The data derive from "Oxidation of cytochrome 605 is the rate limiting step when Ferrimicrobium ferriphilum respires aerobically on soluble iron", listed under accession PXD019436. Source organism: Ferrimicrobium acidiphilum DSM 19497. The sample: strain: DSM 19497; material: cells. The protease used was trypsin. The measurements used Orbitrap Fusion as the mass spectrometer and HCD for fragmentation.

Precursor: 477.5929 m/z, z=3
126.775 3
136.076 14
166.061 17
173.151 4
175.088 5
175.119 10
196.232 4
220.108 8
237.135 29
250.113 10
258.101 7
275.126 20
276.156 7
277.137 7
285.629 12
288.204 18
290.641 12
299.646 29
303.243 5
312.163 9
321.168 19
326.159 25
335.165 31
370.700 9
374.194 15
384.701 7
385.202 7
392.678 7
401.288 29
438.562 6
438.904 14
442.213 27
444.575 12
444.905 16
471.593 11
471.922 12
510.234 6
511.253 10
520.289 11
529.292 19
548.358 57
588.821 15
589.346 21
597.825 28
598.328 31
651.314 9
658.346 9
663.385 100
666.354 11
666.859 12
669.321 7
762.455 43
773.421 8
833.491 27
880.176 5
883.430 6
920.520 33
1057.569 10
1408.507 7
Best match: VHHHSAVDFIIR
Estimated confidence: 0.99
Error: -0.7 ppm
Explained intensity: 72%
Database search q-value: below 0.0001
Taxon: Ferrimicrobium acidiphilum
Interpreted peaks:
126.775 3 unknown
136.076 14 unknown
166.061 17 unknown
173.151 4 unknown
175.088 5 unknown
175.119 10 y1
196.232 4 unknown
220.108 8 unknown
237.135 29 b2
250.113 10 unknown
258.101 7 unknown
275.126 20 int. HH
276.156 7 unknown
277.137 7 unknown
285.629 12 unknown
288.204 18 y2
290.641 12 b5-H2O 2+
299.646 29 b5 2+
303.243 5 unknown
312.163 9 unknown
321.168 19 unknown
326.159 25 b6-H2O 2+
335.165 31 b6 2+
370.700 9 unknown
374.194 15 b3
384.701 7 b7 2+
385.202 7 unknown
392.678 7 unknown
401.288 29 y3
438.562 6 unknown
438.904 14 unknown
442.213 27 b8 2+
444.575 12 unknown
444.905 16 unknown
471.593 11 precursor-H2O 3+
471.922 12 precursor-NH3 3+
510.234 6 unknown
511.253 10 b4
520.289 11 y9-H2O 2+
529.292 19 y9 2+
548.358 57 y4
588.821 15 y10-H2O 2+
589.346 21 unknown
597.825 28 y10 2+
598.328 31 y10 2+ 13C
651.314 9 b6-H2O
658.346 9 unknown
663.385 100 y5
666.354 11 y11 2+
666.859 12 y11 2+ 13C
669.321 7 b6
762.455 43 y6
773.421 8 unknown
833.491 27 y7
880.176 5 unknown
883.430 6 unknown
920.520 33 y8
1057.569 10 unknown
1408.507 7 unknown